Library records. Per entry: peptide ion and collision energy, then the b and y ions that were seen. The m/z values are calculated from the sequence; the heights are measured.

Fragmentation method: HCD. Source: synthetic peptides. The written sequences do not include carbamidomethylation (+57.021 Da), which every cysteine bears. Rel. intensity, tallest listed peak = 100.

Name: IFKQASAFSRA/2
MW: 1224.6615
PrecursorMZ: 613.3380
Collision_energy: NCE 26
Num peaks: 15
261.160 14 b2+
333.188 5 y3+
389.255 9 b3+
480.257 7 y4+
483.262 100 y9++
517.313 21 b4+
551.294 8 y5+
556.796 44 y10++
588.350 11 b5+
638.326 35 y6+
675.382 5 b6+
709.363 63 y7+
837.421 93 y8+
965.516 36 y9+
1112.585 5 y10+

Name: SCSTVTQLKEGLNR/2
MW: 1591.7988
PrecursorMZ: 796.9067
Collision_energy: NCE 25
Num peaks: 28
175.119 11 y1+
248.070 18 b2+
289.162 14 y2+
335.102 6 b3+
402.246 4 y3+
436.150 13 b4+
459.267 37 y4+
529.801 13 y9++
535.218 10 b5+
579.336 6 y10++
588.310 42 y5+
629.859 17 y11++
636.266 5 b6+
673.375 39 y12++
716.405 46 y6+
753.391 10 y13++
764.324 7 b7+
829.489 32 y7+
877.408 18 b8+
957.548 31 y8+
1005.503 11 b9+
1058.595 100 y9+
1134.546 25 b10+
1157.664 18 y10+
1258.711 7 y11+
1304.651 5 b12+
1345.743 22 y12+
1418.694 5 b13+

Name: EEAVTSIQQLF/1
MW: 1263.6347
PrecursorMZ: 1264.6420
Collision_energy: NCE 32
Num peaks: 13
166.086 22 y1+
259.092 29 b2+
279.170 26 y2+
330.130 100 b3+
407.229 15 y3+
429.198 56 b4+
530.246 35 b5+
535.287 15 y4+
617.278 39 b6+
730.362 21 b7+
858.420 15 b8+
986.479 28 b9+
1099.563 9 b10+